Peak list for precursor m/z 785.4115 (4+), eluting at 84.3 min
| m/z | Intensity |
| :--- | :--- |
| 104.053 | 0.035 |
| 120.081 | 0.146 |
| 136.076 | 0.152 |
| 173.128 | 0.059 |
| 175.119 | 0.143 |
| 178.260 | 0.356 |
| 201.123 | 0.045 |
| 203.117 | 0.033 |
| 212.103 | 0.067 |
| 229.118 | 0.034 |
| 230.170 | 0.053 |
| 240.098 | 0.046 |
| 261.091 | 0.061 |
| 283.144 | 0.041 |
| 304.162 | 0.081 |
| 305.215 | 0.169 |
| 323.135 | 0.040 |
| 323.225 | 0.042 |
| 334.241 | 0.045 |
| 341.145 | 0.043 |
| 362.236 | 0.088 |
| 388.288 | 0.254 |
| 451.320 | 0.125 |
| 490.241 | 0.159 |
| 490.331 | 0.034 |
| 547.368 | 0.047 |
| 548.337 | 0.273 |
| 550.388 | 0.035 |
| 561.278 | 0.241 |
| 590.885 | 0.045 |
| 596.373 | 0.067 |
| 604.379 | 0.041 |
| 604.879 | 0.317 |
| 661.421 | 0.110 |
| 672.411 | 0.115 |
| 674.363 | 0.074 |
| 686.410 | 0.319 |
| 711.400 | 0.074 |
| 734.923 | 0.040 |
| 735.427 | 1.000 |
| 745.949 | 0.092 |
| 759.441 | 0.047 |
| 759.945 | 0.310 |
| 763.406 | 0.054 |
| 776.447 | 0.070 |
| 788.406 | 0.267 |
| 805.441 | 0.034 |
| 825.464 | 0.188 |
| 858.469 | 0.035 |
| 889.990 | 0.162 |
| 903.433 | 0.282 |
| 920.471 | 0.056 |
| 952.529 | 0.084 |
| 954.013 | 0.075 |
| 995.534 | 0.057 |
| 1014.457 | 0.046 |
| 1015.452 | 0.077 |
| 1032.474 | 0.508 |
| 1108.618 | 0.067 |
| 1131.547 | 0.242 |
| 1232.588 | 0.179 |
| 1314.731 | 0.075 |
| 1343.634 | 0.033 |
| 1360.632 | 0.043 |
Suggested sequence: DK[+304.2071]LDK[+304.2071]YFMEQTVEDNLAWER (98%)
Modified residues: a TMTpro tag on K2 and a TMTpro tag on K5; Chemical formula: C128[13C]14H218N30[15N]4O43S; Monoisotopic mass: 3137.5989 Da; Mass error: +5.7 ppm; Explained intensity: 62%; Cleavages seen: 18 of 19; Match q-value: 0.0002; From protein: Myomesin 2 (Myom2, Q14BI5); Residues: 124-143; Residues the ladder does not order: D1-K2
Peaks accounted for:
y8: 1032.474
b6(2+): 686.410
b5(2+): 604.879
b7(2+): 759.945
y7: 903.433
b2: 548.337
y6: 788.406
y9: 1131.547
y4: 561.278
b8(2+): 825.464
y10: 1232.588
tag ion: 305.215
b9(2+): 889.990
y3: 490.241
immonium Y: 136.076
immonium F: 120.081
y1: 175.119
b3: 661.421
y2: 304.162
y8-17: 1015.452
b10(2+): 954.013
y5: 674.363
internal DK[+304.2071]Y: 711.400
b4: 776.447
internal K[+304.2071]Y: 596.373
internal ME: 261.091
internal TV-28: 173.128
b11-18(2+): 995.534
y8-18: 1014.457
internal TV: 201.123
immonium M: 104.053
internal DK[+304.2071]YF: 858.469
internal LD: 229.118
y11-17: 1343.634

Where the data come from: Species: Mus musculus. Recorded for this sample: material: heart. Cleaved with trypsin. Spectra were recorded on Orbitrap Fusion Lumos using HCD fragmentation.